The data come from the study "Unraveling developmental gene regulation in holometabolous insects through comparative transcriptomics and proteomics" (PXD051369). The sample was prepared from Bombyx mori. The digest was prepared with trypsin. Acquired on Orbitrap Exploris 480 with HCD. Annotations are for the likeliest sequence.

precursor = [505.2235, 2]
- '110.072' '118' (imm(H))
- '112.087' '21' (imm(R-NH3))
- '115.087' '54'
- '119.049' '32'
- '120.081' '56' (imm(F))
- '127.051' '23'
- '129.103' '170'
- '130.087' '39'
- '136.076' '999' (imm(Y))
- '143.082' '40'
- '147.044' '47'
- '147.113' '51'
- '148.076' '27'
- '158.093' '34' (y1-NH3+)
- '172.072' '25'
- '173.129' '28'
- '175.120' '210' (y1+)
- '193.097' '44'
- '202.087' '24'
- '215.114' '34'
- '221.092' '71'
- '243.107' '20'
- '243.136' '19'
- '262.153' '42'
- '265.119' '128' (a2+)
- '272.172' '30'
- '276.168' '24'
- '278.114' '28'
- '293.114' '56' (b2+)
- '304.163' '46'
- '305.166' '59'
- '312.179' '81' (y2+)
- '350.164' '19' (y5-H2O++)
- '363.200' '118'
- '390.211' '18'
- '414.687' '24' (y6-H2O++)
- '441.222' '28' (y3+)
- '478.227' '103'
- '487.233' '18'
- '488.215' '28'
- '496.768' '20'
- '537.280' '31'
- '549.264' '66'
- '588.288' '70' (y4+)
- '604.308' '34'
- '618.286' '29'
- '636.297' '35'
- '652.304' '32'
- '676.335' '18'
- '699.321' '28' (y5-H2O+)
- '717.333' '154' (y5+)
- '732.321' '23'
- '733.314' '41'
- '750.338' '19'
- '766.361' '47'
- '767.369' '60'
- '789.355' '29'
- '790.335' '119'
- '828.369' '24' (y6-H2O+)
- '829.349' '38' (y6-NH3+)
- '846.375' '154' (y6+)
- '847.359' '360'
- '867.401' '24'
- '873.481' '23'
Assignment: YEEFEHR (99%)
Mods: none | Elemental formula: C45H60N12O15 | Calculated mass: 1008.4301 Da | Error: +2.3 ppm | Matched intensity: 50% | Measured neutral mass: 1008.432 Da | Stretches of unproven order: none